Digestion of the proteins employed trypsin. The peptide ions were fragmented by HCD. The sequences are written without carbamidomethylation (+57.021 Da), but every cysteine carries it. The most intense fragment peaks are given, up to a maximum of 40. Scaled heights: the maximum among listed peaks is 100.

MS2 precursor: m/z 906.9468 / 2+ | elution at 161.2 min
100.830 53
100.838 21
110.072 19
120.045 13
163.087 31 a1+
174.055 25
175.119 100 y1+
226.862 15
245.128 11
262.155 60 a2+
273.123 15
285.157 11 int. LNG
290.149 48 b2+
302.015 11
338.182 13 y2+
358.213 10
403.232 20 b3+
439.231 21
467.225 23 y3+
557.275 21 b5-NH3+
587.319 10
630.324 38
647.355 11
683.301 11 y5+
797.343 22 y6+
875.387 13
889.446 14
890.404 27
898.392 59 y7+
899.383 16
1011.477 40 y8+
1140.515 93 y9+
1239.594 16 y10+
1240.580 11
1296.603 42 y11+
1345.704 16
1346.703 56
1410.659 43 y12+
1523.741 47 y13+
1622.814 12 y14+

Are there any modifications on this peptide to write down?
Yes. Modification(s): oxidation to kynurenine on W1.

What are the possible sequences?
W[+3.9949]VLNGVELTNSEEYR
Probability: 0.90

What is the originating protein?
Titin (TTN, Q8WZ42), residues 33997 to 34011.

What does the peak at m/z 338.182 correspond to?
The m/z 338.182 peak is y2+, meaning the last 2 residues (YR), charge 1+.